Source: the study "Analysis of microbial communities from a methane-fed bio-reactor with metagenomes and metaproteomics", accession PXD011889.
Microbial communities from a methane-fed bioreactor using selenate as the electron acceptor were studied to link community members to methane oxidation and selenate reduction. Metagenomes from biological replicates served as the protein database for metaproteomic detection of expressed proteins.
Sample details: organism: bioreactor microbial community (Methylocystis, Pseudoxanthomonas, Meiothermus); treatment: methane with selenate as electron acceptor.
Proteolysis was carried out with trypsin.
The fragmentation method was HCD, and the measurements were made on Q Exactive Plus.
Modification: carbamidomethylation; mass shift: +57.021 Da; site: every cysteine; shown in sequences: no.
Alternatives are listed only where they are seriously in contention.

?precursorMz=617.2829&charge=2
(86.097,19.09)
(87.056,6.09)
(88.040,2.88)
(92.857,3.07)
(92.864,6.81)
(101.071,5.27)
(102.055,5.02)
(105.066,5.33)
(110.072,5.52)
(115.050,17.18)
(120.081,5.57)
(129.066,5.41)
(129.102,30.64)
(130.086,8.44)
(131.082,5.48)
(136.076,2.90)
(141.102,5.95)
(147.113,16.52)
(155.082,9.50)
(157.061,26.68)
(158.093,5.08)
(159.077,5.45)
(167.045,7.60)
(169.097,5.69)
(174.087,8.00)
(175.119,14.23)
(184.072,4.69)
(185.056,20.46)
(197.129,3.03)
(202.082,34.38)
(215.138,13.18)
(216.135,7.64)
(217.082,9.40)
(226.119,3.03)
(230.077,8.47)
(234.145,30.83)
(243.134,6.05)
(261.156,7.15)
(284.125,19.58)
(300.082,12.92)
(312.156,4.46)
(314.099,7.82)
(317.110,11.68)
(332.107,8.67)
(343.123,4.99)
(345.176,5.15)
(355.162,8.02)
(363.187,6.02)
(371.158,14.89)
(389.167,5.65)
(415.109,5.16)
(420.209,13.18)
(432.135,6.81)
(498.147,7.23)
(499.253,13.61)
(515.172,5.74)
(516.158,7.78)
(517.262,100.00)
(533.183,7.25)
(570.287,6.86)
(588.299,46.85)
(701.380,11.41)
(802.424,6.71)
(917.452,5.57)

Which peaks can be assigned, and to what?
ion	m/z
L/I immonium	86.097
N immonium	87.056
D immonium	88.040
E immonium	102.055
y1-H2O	129.102
y1-NH3	130.086
int. AP-CO	141.102
y1	147.113
int. PG	155.082
int. AP	169.097
a2	174.087
b2-H2O	184.072
b2-NH3	185.056
int. TI-H2O	197.129
b2	202.082
int. TI	215.138
y2-H2O	216.135
int. DT	217.082
int. APG	226.119
int. ND	230.077
y2	234.145
int. PGE	284.125
b3-NH3	300.082
int. DDT-H2O	314.099
b3	317.110
int. DDT	332.107
y3-H2O	345.176
int. APGE	355.162
y3	363.187
int. PGES	371.158
b4-NH3	415.109
y4	420.209
b4	432.135
y5-H2O	499.253
b5-H2O	515.172
b5-NH3	516.158
y5	517.262
b5	533.183
y6-H2O	570.287
y6	588.299
y7	701.380
y8	802.424
y9	917.452

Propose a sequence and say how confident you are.
SNDDTIAPGESK (99%)

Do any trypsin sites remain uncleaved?
No.

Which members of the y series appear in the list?
y1, y2, y3, y4, y5, y6, y7, y8 and y9.

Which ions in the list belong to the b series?
b2, b3, b4 and b5.

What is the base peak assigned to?
m/z 517.262, ion y5, the last 5 residues (PGESK), charge 1+.